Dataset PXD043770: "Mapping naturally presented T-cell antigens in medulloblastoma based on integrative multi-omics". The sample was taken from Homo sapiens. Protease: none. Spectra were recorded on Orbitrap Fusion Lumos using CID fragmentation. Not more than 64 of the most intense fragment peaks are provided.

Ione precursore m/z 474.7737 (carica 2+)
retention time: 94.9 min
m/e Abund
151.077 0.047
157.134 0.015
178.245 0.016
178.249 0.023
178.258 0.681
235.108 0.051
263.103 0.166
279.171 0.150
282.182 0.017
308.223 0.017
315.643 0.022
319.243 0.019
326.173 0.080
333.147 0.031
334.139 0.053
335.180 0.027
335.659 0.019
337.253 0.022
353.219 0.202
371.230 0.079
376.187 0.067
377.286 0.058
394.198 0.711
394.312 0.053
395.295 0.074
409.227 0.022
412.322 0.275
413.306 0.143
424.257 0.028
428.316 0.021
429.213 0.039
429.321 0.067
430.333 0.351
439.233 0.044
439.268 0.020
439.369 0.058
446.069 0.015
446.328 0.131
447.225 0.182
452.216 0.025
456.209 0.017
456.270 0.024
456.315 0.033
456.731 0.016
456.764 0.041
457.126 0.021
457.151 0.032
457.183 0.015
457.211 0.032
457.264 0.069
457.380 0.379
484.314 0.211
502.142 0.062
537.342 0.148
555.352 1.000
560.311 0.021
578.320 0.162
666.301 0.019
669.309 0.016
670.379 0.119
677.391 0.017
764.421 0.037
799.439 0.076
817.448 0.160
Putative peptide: ALSVLADFL [0.99]
Molecular formula: C45H73N9O13; Theoretical neutral mass: 947.5328 Da; Mass error: +0.1 ppm; Backbone bonds with an ion: 7 of 8; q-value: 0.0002; Measured neutral mass: 947.533 Da; Residues the ladder does not order: A1-L2
Fragment assignments: a2+ = 157.13, int. DF-CO = 235.11, int. DF = 263.10, y2+ = 279.17, int. ADF = 334.14, b4-H2O+ = 353.22, b4+ = 371.23, y3-H2O+ = 376.19, y3+ = 394.20, y4-H2O+ = 447.23, b5+ = 484.31, b6-H2O+ = 537.34, b6+ = 555.35, y5-H2O+ = 560.31, y5+ = 578.32, b7+ = 670.38, y6+ = 677.39, y7+ = 764.42, b8-H2O+ = 799.44, b8+ = 817.45